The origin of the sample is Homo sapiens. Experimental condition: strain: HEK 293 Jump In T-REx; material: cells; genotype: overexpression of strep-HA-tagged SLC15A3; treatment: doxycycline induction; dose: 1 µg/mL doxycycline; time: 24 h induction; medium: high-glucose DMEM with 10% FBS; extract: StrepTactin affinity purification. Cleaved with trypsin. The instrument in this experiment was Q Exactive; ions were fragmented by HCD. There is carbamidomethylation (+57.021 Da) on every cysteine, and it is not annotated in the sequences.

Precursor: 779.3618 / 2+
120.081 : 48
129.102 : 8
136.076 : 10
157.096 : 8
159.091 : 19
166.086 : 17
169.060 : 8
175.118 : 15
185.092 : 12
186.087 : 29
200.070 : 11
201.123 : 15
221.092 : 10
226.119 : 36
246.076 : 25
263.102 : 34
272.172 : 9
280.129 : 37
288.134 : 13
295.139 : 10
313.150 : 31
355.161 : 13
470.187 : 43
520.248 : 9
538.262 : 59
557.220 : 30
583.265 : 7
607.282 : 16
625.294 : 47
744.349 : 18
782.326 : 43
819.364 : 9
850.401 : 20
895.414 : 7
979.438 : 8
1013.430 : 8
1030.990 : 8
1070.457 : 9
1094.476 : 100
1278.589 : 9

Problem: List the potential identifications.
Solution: SPQPGASPQEDIANF
Estimated confidence: near certain

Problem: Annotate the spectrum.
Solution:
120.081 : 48 [imm(F)]
129.102 : 8 [?]
136.076 : 10 [?]
157.096 : 8 [a_2]
159.091 : 19 [?]
166.086 : 17 [y_1]
169.060 : 8 [?]
175.118 : 15 [?]
185.092 : 12 [b_2]
186.087 : 29 [int AN]
200.070 : 11 [?]
201.123 : 15 [?]
221.092 : 10 [?]
226.119 : 36 [int PQ]
246.076 : 25 [?]
263.102 : 34 [y_2-NH3]
272.172 : 9 [?]
280.129 : 37 [y_2]
288.134 : 13 [?]
295.139 : 10 [b_3-H2O]
313.150 : 31 [b_3]
355.161 : 13 [int PQE]
470.187 : 43 [int PQED]
520.248 : 9 [b_6-H2O]
538.262 : 59 [b_6]
557.220 : 30 [?]
583.265 : 7 [?]
607.282 : 16 [b_7-H2O]
625.294 : 47 [b_7]
744.349 : 18 [?]
782.326 : 43 [?]
819.364 : 9 [?]
850.401 : 20 [b_9]
895.414 : 7 [?]
979.438 : 8 [b_10]
1013.430 : 8 [?]
1030.990 : 8 [?]
1070.457 : 9 [?]
1094.476 : 100 [b_11]
1278.589 : 9 [b_13]

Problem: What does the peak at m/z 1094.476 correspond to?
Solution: Peak at m/z 1094.476, assigned b_11: the first 11 residues (SPQPGASPQED), charge 1+.

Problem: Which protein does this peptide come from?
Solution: Solute carrier family 15 member 3 (SLC15A3, Q8IY34), residues 296 to 310.

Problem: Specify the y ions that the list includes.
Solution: y1 and y2.

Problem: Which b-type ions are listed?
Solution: b2, b3, b6, b7, b9, b10, b11 and b13.